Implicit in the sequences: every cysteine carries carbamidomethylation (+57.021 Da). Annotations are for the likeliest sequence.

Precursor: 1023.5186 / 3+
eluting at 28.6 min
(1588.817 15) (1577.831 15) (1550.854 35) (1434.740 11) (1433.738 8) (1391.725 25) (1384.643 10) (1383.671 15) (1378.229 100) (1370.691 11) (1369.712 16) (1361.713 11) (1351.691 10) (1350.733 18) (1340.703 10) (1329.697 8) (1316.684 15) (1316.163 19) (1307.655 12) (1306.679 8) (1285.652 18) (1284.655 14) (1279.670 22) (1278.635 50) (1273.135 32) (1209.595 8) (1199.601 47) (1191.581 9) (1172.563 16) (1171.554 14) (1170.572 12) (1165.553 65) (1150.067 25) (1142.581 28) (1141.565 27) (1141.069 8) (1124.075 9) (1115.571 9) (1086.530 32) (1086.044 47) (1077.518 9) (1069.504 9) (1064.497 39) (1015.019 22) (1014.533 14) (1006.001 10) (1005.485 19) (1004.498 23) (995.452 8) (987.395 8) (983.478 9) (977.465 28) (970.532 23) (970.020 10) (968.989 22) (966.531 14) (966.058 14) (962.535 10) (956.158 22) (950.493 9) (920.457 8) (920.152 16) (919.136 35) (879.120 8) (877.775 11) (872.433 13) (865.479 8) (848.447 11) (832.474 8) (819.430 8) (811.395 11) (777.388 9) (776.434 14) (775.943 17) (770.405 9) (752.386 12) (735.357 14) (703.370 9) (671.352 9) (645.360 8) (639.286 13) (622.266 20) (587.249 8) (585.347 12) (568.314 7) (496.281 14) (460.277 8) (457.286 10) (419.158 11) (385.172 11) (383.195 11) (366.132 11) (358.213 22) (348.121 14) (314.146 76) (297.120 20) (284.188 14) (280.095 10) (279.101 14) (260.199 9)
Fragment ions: 260.20 is y2 | 297.12 is b3-NH3 | 314.15 is b3 | 358.21 is int PLF | 460.28 is y4 | 645.36 is y6 | 671.35 is b6 | 770.41 is b7 | 919.14 is y26³⁺ | 968.99 is y19²⁺ | 1004.50 is y20²⁺ | 1077.52 is y21-NH3²⁺ | 1086.04 is y21²⁺ | 1115.57 is b10-NH3 | 1141.07 is y22-H2O²⁺ | 1141.57 is y22-NH3²⁺ | 1150.07 is y22²⁺ | 1172.56 is b11-NH3 | 1199.60 is y23²⁺ | 1273.14 is y24²⁺ | 1279.67 is y12 | 1329.70 is y25²⁺ | 1350.73 is y13 | 1369.71 is y26-NH3²⁺ | 1378.23 is y26²⁺ | 1433.74 is y27-NH3²⁺
Likeliest peptide: NAQPLFVQYAGGQCAIAHNGNLVNAAELK (0.90)
Modified residues: only the fixed ones | Calculated mass: 3067.5298 Da | Share of listed intensity explained: 36% | Cleavages seen: 13 of 28 | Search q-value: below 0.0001 | Protein match: Amidophosphoribosyltransferase (purF, Q1DDB0) | Protein positions: 100-128 | Organism: Myxococcus xanthus | Neutral mass: 3067.534 Da | Residues whose order the peaks leave open: N1-Q3, G11-I16, H18-V23, N24-A25, A26-E27, L28-K29

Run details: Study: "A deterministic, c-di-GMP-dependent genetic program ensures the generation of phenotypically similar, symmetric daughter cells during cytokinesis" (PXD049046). This sample is of Myxococcus xanthus origin. For digestion, trypsin was used. Fragmentation: HCD; instrument: Orbitrap Exploris 480.